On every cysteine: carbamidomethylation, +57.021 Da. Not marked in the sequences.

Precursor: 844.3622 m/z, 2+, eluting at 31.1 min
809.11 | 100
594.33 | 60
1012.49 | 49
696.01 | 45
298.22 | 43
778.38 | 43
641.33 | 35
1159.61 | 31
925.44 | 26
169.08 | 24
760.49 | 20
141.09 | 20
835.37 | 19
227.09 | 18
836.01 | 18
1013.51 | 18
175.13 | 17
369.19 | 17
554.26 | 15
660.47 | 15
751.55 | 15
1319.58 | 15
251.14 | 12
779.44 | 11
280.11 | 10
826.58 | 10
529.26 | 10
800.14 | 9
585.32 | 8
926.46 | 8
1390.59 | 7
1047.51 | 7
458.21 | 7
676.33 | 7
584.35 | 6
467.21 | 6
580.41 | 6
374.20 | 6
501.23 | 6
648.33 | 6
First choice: APEACFSFHSSYER 0.60
Peak identities: {"parent-H2O++": 835.37, "y4+": 554.26, "y11+": 1390.59}

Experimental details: Recorded for this sample: run type: standard. For these spectra the fragmentation method was HCD. Material: synthetic peptides.